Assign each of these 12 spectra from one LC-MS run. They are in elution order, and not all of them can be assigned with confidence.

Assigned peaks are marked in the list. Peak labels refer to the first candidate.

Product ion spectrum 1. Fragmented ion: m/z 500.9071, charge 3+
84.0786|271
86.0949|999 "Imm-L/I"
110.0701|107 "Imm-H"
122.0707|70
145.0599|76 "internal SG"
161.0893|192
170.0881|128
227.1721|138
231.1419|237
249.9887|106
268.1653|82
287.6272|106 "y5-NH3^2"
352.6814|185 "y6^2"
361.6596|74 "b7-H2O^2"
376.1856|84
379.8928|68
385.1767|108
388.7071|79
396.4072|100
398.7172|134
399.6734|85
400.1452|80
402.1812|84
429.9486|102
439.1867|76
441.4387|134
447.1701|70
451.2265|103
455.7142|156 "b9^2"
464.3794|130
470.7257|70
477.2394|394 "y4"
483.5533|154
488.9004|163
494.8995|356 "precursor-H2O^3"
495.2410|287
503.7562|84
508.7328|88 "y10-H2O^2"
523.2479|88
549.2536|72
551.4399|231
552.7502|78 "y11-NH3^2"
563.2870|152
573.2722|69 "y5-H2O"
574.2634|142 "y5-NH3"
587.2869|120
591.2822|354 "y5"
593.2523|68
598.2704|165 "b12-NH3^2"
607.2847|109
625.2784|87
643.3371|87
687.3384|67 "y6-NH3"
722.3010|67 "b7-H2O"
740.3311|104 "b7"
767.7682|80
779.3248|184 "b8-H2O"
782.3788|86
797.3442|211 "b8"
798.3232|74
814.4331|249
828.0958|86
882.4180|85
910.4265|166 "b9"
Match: EIHSGESGLNTSNR
Reliability: fairly high
Close rivals: none found
PTMs: none; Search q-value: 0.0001

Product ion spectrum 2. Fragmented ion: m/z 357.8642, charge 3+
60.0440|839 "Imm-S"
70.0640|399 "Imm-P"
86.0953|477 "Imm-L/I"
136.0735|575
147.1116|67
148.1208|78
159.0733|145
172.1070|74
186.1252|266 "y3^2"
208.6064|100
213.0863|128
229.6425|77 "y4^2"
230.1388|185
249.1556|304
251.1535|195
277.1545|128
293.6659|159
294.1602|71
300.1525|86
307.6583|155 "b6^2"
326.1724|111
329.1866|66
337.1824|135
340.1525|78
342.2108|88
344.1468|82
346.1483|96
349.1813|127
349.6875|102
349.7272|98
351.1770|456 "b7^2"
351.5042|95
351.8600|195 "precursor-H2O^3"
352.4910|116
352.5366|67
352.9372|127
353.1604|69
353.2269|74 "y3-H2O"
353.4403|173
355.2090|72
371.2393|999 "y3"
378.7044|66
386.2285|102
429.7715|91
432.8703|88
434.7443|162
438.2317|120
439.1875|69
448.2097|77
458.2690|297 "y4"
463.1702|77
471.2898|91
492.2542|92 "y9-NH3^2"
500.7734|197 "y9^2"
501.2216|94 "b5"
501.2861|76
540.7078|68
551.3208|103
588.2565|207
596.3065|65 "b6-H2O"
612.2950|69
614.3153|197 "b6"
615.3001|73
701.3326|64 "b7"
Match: AGKEDISPVR
Reliability: fairly high
Close rivals: none found
PTMs: none; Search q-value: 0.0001

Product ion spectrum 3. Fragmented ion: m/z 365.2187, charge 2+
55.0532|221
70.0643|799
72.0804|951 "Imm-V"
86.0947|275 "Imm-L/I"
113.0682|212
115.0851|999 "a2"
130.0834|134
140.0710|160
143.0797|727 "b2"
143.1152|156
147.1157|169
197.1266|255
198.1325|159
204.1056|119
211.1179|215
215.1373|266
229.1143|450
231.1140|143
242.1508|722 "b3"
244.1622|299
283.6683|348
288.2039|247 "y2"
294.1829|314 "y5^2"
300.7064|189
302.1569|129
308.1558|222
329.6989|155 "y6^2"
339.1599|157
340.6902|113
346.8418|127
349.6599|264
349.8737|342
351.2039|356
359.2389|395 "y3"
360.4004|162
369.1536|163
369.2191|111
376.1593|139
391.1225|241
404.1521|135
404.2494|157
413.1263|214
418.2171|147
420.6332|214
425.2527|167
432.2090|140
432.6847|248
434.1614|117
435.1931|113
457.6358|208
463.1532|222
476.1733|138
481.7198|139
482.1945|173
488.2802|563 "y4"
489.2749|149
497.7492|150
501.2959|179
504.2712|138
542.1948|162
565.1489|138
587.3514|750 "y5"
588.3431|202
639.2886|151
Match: AAVEAIR
Reliability: fairly high
Close rivals: none found
PTMs: none; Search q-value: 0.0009

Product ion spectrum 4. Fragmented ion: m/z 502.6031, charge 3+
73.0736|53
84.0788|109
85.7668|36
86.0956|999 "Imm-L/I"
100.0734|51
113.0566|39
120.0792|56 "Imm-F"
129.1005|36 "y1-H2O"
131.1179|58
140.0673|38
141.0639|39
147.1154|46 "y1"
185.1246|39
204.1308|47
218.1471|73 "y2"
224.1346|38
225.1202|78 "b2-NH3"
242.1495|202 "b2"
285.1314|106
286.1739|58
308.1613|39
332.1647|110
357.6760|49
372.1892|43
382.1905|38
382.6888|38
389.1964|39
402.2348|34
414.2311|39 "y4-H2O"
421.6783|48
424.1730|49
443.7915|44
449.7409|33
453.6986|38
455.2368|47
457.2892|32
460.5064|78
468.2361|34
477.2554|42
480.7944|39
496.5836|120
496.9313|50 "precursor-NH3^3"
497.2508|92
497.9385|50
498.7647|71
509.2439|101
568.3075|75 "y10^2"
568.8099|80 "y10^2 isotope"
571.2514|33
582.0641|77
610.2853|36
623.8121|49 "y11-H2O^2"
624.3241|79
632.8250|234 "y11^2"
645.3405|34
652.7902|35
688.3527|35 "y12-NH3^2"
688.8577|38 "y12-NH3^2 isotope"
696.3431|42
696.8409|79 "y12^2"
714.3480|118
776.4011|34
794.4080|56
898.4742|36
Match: LQELFKEEGVDAK
Reliability: fairly high
Close rivals: none found
PTMs: none; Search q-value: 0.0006

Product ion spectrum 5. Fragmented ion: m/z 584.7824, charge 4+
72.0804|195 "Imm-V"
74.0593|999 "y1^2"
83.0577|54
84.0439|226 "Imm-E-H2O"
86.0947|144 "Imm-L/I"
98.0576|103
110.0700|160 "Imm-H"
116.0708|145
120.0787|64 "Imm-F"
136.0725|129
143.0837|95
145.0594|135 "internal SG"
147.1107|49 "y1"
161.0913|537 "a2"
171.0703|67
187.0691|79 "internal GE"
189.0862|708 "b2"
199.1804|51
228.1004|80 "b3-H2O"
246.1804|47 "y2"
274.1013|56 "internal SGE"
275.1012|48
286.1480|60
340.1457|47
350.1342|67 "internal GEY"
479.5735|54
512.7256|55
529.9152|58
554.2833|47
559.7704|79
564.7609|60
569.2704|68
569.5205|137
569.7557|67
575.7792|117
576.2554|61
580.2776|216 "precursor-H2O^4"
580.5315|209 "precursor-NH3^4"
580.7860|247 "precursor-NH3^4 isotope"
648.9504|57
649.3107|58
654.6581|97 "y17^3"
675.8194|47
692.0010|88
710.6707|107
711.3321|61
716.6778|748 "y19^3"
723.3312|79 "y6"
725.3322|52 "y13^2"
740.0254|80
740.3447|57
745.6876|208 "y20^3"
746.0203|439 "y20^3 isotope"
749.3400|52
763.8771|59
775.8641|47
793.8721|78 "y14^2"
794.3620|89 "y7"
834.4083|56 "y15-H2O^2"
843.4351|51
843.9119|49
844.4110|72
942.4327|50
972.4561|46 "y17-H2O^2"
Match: TSGEYLVHNGVHTFAC[Carbamidomethyl]SETVK
Reliability: fairly high
Close rivals: none found
PTMs: carbamidomethylation on C16; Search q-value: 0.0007

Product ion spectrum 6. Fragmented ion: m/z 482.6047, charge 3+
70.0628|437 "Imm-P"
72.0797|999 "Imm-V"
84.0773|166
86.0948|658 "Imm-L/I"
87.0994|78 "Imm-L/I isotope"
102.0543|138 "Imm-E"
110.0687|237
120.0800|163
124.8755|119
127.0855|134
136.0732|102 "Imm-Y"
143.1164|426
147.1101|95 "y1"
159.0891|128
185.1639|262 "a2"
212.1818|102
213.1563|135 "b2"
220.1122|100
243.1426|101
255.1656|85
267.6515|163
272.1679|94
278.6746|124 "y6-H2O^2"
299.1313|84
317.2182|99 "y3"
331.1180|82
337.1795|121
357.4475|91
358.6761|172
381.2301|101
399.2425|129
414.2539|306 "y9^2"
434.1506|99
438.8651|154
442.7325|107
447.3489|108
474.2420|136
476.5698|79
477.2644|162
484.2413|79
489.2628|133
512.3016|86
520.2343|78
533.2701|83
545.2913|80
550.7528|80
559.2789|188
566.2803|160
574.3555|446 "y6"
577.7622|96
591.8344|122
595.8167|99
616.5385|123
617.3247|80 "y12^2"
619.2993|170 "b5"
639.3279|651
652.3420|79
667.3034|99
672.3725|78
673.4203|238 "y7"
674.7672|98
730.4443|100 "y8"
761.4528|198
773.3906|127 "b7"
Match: VIEYNPGVSAVGIK
Reliability: high
Close rivals: none found
PTMs: none; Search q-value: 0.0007

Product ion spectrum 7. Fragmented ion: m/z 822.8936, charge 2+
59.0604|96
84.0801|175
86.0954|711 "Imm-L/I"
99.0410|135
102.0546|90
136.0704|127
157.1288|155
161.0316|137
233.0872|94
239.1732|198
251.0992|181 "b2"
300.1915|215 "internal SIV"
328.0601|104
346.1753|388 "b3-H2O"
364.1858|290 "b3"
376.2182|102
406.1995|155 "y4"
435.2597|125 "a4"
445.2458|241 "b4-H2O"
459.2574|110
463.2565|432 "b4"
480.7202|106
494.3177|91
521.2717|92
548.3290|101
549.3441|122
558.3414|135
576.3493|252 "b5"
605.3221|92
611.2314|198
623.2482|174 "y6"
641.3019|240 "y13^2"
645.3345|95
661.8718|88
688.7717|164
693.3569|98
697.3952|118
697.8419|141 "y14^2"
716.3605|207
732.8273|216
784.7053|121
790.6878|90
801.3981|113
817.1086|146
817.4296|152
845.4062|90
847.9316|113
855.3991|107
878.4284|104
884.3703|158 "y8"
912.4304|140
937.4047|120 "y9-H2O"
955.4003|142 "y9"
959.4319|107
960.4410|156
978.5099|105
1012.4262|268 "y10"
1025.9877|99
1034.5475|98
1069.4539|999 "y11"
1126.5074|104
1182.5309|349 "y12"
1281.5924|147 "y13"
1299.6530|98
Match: YSIVIGGANFGC[Carbamidomethyl]GSSR
Reliability: high
Close rivals: none found
PTMs: carbamidomethylation on C12; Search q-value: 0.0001

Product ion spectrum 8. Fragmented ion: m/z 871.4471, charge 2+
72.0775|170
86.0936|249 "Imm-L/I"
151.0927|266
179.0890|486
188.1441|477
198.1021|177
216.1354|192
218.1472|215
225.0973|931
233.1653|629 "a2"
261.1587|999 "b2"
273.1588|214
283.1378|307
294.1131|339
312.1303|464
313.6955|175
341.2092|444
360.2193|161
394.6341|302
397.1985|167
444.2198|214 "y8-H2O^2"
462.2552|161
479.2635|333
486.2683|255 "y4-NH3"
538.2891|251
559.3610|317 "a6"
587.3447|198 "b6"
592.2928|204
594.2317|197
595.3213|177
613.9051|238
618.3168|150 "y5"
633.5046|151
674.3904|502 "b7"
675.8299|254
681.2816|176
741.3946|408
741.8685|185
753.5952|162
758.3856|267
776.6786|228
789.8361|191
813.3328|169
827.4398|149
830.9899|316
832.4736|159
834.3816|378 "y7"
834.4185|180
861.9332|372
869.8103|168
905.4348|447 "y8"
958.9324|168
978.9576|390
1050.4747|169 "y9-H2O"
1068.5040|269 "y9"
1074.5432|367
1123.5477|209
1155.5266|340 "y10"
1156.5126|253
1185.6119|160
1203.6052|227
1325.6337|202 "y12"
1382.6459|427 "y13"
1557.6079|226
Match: LFVGGLSYATDDQSLR
Reliability: high
Close rivals: none found
PTMs: none; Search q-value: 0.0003

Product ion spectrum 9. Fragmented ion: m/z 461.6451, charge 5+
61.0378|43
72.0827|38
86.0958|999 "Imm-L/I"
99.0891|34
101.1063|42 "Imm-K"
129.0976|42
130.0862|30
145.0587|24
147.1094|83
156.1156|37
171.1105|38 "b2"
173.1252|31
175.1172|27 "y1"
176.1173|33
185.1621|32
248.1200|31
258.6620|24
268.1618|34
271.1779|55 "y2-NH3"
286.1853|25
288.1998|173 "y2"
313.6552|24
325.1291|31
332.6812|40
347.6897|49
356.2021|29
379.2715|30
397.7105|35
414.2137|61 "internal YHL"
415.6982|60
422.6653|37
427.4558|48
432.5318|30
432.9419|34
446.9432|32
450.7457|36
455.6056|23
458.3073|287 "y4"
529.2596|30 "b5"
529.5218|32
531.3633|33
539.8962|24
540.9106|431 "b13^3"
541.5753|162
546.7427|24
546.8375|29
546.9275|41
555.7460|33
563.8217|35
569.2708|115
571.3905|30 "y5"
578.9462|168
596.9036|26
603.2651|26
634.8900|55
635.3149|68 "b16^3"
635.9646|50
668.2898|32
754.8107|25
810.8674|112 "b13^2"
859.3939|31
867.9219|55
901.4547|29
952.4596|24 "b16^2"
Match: LGDKDYHLYREDDILGILR
Reliability: fairly high
Close rivals: none found
PTMs: none; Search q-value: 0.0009

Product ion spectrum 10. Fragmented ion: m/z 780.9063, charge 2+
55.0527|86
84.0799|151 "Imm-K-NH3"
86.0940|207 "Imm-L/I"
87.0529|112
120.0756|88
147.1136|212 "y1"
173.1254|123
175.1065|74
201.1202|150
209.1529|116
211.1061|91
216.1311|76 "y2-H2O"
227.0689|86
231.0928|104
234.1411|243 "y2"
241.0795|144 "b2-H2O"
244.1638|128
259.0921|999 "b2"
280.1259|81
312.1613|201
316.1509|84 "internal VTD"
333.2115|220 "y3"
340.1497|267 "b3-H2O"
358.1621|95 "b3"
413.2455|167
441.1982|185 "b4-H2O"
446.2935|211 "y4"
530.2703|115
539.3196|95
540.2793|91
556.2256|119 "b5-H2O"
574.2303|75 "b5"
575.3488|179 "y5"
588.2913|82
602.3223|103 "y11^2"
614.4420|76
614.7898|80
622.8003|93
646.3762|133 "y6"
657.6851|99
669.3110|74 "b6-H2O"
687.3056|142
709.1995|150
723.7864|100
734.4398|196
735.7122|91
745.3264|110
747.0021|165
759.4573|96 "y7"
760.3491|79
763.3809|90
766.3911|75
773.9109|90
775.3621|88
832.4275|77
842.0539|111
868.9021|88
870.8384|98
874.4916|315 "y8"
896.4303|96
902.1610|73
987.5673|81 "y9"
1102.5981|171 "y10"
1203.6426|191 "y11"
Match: EEVTDLDIAEIVSK
Reliability: high
Close rivals: none found
PTMs: none; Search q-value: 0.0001

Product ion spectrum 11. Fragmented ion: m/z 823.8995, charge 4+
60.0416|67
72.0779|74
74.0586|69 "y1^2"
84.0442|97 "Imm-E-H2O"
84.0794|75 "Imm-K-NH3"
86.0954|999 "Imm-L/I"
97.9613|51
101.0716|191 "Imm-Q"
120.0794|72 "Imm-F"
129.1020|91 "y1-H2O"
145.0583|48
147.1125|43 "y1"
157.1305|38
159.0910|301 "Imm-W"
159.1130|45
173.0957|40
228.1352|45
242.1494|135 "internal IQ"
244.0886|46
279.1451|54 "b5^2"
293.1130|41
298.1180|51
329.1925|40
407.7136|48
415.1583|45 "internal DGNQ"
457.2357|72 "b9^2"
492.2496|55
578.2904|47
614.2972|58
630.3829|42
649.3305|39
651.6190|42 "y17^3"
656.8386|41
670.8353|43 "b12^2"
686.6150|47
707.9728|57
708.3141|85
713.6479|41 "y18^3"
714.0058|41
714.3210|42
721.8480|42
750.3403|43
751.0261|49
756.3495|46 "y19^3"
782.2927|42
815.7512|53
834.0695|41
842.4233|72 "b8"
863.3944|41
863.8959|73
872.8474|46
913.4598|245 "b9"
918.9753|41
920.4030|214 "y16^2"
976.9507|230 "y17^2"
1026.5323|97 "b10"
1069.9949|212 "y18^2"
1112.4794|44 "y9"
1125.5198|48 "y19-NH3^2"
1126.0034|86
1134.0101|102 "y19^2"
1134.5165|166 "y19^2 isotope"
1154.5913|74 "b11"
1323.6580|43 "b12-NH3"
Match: KIEDAIDGAIQWLDGNQLAEADEFEDKMK
Reliability: fairly high
Close rivals: none found
PTMs: none; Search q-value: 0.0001

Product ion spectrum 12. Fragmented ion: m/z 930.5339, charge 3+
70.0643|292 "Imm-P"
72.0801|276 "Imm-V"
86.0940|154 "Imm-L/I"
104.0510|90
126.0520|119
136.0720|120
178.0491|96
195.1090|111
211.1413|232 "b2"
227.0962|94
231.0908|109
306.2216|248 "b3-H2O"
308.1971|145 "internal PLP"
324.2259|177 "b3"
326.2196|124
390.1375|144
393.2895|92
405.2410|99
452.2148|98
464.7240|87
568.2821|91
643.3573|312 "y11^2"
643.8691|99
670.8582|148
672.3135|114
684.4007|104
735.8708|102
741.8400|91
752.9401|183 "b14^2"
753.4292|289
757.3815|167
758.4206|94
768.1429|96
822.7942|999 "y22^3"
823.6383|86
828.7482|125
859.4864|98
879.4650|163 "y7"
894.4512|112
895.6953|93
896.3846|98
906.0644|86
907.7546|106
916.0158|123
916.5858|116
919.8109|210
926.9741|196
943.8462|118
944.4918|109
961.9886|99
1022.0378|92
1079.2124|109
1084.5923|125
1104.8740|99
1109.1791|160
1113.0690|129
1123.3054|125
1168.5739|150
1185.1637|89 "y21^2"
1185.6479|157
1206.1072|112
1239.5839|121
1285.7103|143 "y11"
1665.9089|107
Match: LPLPPPPPLPEKLDPPIVTLDDLFR
Reliability: low
Close rivals: none found

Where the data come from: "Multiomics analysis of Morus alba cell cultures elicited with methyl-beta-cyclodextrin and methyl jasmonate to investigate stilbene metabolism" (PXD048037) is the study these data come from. The material is from Morus alba. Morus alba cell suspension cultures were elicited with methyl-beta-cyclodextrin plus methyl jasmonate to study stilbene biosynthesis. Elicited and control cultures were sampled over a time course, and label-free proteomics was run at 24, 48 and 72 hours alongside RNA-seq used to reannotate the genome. Lyophilized cells washed, phenol protein extraction, methanol/ammonium acetate precipitation, trypsin digestion, C18 cleanup; Agilent 1290 UHPLC with AdvanceBio Peptide mapping column, 3-40% ACN gradient, 6550 iFunnel Q-TOF, Auto MS/MS top 20, label-free. Experimental condition: material: suspension culture cells; extract: total protein, phenol extraction, tryptic digest. Digested with trypsin. Spectra were acquired by CID fragmentation; the instrument was 6550 iFunnel Q-TOF LC/MS.